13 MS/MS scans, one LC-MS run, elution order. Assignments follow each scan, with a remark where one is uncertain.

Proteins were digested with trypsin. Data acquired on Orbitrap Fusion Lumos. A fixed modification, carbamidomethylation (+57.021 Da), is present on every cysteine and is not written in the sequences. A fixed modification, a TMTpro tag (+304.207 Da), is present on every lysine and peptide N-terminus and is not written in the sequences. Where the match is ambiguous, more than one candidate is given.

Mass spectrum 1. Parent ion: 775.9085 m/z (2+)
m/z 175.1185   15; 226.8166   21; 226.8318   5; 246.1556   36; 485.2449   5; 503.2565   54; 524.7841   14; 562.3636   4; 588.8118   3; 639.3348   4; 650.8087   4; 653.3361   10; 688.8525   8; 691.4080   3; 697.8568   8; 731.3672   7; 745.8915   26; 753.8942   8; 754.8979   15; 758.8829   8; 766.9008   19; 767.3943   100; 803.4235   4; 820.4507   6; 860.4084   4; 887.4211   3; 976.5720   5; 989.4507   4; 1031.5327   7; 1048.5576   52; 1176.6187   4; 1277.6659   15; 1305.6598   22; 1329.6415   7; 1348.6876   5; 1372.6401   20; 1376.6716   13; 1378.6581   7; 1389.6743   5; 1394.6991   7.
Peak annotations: 175.1185 is y1+, 246.1556 is y2+, 485.2449 is y4-H2O+, 503.2565 is y4+, 524.7841 is b6++, 562.3636 is b2+, 588.8118 is b7++, 653.3361 is b8++, 688.8525 is b9++, 691.4080 is b3+, 731.3672 is y6+, 766.9008 is precursor-H2O++, 767.3943 is precursor-NH3++, 803.4235 is b4-NH3+, 820.4507 is b4+, 860.4084 is y7+, 989.4507 is y8+, 1031.5327 is b6-NH3+, 1048.5576 is b6+, 1176.6187 is b7+, 1277.6659 is a8+, 1305.6598 is b8+
Top hit: TREELDQEAR
Posterior probability: 99%
Monoisotopic mass: 1549.8021 Da
Error: +0.2 ppm
Backbone bonds with an ion: 7 of 9

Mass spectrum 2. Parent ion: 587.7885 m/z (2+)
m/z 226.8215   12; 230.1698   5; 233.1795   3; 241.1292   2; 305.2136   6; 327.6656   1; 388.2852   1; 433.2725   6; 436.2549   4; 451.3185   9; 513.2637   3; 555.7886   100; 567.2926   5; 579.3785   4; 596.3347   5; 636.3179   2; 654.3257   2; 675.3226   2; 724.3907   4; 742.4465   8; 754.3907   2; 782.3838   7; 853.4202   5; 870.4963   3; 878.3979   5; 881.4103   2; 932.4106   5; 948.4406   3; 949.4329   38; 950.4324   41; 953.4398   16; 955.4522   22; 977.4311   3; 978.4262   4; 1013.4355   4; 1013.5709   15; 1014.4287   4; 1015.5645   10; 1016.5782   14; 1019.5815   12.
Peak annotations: 305.2136 is cleaved tag, 436.2549 is b1+, 555.7886 is precursor-CH4SO++, 567.2926 is b2+, 636.3179 is b3-H2O+, 654.3257 is b3+, 675.3226 is y6-CH4SO+, 754.3907 is a4+, 782.3838 is b4+, 853.4202 is b5+
Top hit: MMSQAM[Oxidation]R
Posterior probability: 90%
Monoisotopic mass: 1173.5629 Da
Error: -0.4 ppm
Backbone bonds with an ion: 5 of 6

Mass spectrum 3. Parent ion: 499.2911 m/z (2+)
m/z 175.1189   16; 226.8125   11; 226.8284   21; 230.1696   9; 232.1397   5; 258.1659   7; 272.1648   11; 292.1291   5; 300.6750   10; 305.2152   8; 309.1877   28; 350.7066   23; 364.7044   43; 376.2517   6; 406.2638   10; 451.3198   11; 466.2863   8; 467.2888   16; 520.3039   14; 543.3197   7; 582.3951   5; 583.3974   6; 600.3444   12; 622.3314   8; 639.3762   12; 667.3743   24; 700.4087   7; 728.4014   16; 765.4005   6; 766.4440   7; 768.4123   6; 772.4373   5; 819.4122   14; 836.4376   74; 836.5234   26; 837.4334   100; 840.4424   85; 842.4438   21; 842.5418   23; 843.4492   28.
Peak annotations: 175.1189 is y1+, 232.1397 is y2+, 305.2152 is cleaved tag, 376.2517 is b1+, 520.3039 is b3+, 622.3314 is y6+, 639.3762 is a4+, 667.3743 is b4+, 766.4440 is b5+
Top hit: ASGFVGR
Posterior probability: 90%
Monoisotopic mass: 996.5677 Da
Error: -0.1 ppm
Backbone bonds with an ion: 5 of 6

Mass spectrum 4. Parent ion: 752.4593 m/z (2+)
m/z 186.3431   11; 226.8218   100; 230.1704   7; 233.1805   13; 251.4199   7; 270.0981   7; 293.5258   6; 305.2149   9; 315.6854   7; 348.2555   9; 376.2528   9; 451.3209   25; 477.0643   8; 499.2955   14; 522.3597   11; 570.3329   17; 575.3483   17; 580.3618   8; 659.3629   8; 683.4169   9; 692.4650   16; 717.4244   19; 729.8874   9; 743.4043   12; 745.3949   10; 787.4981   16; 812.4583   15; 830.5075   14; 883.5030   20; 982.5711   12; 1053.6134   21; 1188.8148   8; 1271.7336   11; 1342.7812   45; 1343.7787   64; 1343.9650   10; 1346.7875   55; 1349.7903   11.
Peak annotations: 305.2149 is cleaved tag, 451.3209 is y1+, 499.2955 is b2+, 522.3597 is y2+, 570.3329 is b3+, 683.4169 is b4+, 692.4650 is y4+, 812.4583 is b5+, 883.5030 is b6+, 982.5711 is b7+, 1053.6134 is b8+
Top hit: GHALEAVAK
Posterior probability: 99%
Monoisotopic mass: 1502.9066 Da
Error: -1.7 ppm
Backbone bonds with an ion: 7 of 8

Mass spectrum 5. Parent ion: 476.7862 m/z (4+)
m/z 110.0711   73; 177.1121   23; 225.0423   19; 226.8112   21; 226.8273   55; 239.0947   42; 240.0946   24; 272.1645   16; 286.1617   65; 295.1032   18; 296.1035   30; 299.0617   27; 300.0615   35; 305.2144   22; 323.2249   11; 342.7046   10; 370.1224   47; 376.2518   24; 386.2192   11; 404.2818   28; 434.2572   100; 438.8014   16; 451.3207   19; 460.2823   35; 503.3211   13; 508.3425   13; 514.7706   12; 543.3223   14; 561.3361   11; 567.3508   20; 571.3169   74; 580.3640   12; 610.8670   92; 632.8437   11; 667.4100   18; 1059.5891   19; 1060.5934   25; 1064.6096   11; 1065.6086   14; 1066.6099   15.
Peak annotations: 110.0711 is immonium H, 286.1617 is b2++, 305.2144 is cleaved tag, 342.7046 is b3++, 386.2192 is b4++, 434.2572 is b1+, 438.8014 is y5++, 503.3211 is y6++, 514.7706 is b6++, 543.3223 is a2+, 567.3508 is y7++, 571.3169 is b2+, 610.8670 is y8++, 667.4100 is y9++
Top hit: EHLSQEVLGKR
Posterior probability: 99%
Monoisotopic mass: 1903.1136 Da
Error: +1.1 ppm
Backbone bonds with an ion: 6 of 10

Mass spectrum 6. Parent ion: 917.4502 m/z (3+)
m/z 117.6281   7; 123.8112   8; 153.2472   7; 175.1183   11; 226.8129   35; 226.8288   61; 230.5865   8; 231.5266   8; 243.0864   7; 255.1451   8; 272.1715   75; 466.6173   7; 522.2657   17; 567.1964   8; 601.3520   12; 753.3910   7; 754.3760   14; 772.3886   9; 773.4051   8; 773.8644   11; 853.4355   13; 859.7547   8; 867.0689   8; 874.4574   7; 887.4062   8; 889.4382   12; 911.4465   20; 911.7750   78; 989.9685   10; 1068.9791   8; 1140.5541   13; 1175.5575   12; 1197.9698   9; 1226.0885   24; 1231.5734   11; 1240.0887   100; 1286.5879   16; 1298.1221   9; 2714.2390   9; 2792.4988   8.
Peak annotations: 175.1183 is y1+, 255.1451 is y2-NH3+, 272.1715 is y2+, 522.2657 is y10++, 753.3910 is b10++, 754.3760 is y8-H2O+, 772.3886 is y8+, 773.8644 is y15++, 887.4062 is y9+, 911.4465 is precursor-H2O+++, 911.7750 is precursor-NH3+++, 989.9685 is b14++, 1140.5541 is y11-H2O+, 1175.5575 is b19++, 1231.5734 is b20-NH3++, 1240.0887 is b20++
Top hit: RENELEEAVMSDRDTGAAAEPR
Posterior probability: 90%
Monoisotopic mass: 2749.3262 Da
Error: +0.9 ppm
Backbone bonds with an ion: 8 of 21

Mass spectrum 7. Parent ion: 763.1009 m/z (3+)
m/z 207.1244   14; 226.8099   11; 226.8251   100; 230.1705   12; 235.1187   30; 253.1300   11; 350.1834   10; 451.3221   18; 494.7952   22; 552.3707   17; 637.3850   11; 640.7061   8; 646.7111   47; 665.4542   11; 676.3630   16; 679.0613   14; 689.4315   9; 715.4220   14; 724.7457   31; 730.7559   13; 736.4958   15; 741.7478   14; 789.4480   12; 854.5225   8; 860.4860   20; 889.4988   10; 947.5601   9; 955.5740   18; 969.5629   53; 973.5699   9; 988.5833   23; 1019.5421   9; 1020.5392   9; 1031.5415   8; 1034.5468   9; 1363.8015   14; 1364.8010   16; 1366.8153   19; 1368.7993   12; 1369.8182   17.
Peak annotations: 235.1187 is y2-H2O+, 253.1300 is y2+, 350.1834 is y3+, 494.7952 is b6++, 689.4315 is b3+, 854.5225 is b10++, 969.5629 is b12++, 988.5833 is b6+
Top hit: RIDAIDVTSKTEPHP
Posterior probability: 90%
Monoisotopic mass: 2286.2829 Da
Error: -0.9 ppm
Backbone bonds with an ion: 5 of 14

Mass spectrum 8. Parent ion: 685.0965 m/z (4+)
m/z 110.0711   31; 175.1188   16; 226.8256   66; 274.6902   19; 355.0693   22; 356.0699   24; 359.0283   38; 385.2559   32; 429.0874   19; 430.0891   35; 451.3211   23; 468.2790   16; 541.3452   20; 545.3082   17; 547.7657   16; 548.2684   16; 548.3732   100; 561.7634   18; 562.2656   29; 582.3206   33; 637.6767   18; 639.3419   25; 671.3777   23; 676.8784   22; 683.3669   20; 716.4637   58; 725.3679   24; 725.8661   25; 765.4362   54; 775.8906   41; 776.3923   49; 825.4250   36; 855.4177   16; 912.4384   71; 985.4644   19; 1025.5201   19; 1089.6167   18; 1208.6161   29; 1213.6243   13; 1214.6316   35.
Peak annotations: 110.0711 is immonium H, 175.1188 is y1+, 385.2559 is y3+, 468.2790 is b1+, 541.3452 is y5+, 582.3206 is b2+, 683.3669 is b3+, 765.4362 is y7+, 1089.6167 is y11-CH4SO+
Top hit: YNTNGGIVTGDGMGM[Oxidation]ALSHGVPLR
Posterior probability: 55%
Close rivals: YNTNGGIVTGDGM[Oxidation]GMALSHGVPLR (confidence 35%)
The peaks do not settle the modification site.

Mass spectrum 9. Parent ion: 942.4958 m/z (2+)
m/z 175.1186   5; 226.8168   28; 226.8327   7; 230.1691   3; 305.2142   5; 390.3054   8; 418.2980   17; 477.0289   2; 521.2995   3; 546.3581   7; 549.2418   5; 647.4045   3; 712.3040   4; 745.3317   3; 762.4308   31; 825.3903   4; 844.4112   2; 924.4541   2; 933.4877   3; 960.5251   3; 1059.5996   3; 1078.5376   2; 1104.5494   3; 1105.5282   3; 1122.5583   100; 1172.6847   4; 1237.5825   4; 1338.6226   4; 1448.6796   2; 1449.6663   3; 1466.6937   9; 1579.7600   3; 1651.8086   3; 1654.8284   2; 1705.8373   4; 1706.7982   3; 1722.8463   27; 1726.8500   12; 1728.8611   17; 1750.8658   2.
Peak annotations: 175.1186 is y1+, 305.2142 is cleaved tag, 390.3054 is a1+, 418.2980 is b1+, 546.3581 is b2+, 549.2418 is y5+, 647.4045 is b3+, 712.3040 is y6+, 762.4308 is b4+, 825.3903 is y7+, 924.4541 is y8+, 933.4877 is precursor-H2O++, 960.5251 is b6+, 1059.5996 is b7+, 1104.5494 is y10-H2O+, 1105.5282 is y10-NH3+, 1122.5583 is y10+, 1172.6847 is b8+, 1237.5825 is y11+, 1338.6226 is y12+, 1448.6796 is y13-H2O+, 1449.6663 is y13-NH3+, 1466.6937 is y13+
Top hit: LQTDPTVIYGMGER
Posterior probability: 99%
Monoisotopic mass: 1882.9783 Da
Error: -0.7 ppm
Backbone bonds with an ion: 9 of 13

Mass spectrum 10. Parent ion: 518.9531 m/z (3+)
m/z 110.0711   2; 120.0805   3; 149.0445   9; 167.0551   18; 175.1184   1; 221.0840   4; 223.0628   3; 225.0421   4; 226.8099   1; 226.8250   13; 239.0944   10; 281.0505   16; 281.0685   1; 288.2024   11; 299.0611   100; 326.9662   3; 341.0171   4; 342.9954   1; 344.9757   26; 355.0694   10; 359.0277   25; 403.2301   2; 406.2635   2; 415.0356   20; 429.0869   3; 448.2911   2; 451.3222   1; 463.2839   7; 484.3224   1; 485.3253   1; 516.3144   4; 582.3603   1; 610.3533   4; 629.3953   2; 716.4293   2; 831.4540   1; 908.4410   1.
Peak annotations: 120.0805 is immonium F, 175.1184 is y1+, 288.2024 is y2+, 403.2301 is y3+, 406.2635 is b1+, 463.2839 is b2+, 516.3144 is y4+, 582.3603 is a3+, 610.3533 is b3+, 629.3953 is y5+, 716.4293 is y6+, 831.4540 is y7+, 908.4410 is b6-H2O+
Top hit: TGFNDSLLDIR
Posterior probability: 90%
Monoisotopic mass: 1553.8374 Da
Error: +0.0 ppm
Backbone bonds with an ion: 10 of 10

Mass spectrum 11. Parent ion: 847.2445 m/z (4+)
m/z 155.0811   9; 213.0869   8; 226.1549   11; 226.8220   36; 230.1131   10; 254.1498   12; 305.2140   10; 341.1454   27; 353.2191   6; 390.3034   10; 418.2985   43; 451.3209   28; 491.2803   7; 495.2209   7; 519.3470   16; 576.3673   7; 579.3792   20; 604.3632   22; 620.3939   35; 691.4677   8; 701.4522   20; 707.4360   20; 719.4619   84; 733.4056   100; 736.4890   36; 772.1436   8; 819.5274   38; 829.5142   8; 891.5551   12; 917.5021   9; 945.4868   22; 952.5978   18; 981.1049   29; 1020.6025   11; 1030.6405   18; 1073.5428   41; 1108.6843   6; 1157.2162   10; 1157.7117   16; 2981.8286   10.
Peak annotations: 155.0811 is internal PG, 213.0869 is internal PD, 254.1498 is internal PGV, 305.2140 is cleaved tag, 341.1454 is internal PDQ, 353.2191 is internal PGVV, 451.3209 is y1+, 491.2803 is b2+, 495.2209 is internal PDQPG, 576.3673 is a3+, 579.3792 is y2+, 604.3632 is b3+, 707.4360 is y3+, 733.4056 is b4+, 891.5551 is y5+, 945.4868 is b6+, 952.5978 is y11++, 981.1049 is y12++, 1020.6025 is y6+, 1030.6405 is y13++, 1073.5428 is b7+, 1108.6843 is y15++, 1157.2162 is y16++, 1157.7117 is y16++ iso1
Top hit: EGIEPDQPGVVGPIKQIEALQQK
Posterior probability: 99%
Monoisotopic mass: 3384.9438 Da
Error: +1.5 ppm
Backbone bonds with an ion: 14 of 22

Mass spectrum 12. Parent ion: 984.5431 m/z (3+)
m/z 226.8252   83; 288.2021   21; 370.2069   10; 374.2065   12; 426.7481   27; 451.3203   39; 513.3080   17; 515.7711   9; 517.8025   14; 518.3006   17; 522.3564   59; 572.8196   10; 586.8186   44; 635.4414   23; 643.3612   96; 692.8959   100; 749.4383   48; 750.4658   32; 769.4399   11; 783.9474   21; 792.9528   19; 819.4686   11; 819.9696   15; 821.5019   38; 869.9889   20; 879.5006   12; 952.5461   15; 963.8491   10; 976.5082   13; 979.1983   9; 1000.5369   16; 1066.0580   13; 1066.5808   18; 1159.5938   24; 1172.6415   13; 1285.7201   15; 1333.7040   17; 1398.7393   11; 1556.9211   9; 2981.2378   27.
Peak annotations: 374.2065 is b4++, 451.3203 is y1+, 522.3564 is y2+, 586.8186 is b8++, 635.4414 is y3+, 643.3612 is b9++, 692.8959 is b10++, 749.4383 is b11++, 750.4658 is y4+, 783.9474 is b12-H2O++, 792.9528 is b12++, 819.4686 is b13-H2O++, 819.9696 is b13-H2O++ iso1, 821.5019 is y5+, 869.9889 is b14-H2O++, 952.5461 is y6+, 976.5082 is b6+, 1000.5369 is b16++, 1066.0580 is b17++, 1066.5808 is y7+, 1172.6415 is b8+, 1285.7201 is b9+
Top hit: NRGDQTPVLVISATENMADIAK
Posterior probability: 99%
Monoisotopic mass: 2950.6043 Da
Error: +1.1 ppm
Backbone bonds with an ion: 14 of 21

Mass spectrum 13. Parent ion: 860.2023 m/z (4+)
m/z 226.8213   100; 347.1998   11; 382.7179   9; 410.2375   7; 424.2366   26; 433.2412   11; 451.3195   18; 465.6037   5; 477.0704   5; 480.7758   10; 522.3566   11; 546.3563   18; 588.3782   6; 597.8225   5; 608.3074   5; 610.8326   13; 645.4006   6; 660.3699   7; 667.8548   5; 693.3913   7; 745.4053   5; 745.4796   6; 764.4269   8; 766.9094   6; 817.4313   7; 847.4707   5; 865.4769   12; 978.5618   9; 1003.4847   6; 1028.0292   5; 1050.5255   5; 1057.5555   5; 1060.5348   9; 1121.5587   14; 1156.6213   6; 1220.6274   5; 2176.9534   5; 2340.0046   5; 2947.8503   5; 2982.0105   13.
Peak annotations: 451.3195 is y1+, 546.3563 is b3+, 588.3782 is y2+, 645.4006 is y3+, 693.3913 is b4+, 764.4269 is b5+, 766.9094 is y11++, 817.4313 is y12++, 847.4707 is b6-H2O+, 865.4769 is b6+, 978.5618 is b7+, 1050.5255 is y6+, 1057.5555 is y7-CH4SO+, 1121.5587 is y7+, 1156.6213 is y8-CH4SO+, 1220.6274 is y8+
Top hit: LGAM[Oxidation]ATINQVIDQETAQLVAEEM[Oxidation]GHK
Posterior probability: 99%
Monoisotopic mass: 3436.7827 Da
Error: -0.8 ppm
Backbone bonds with an ion: 13 of 25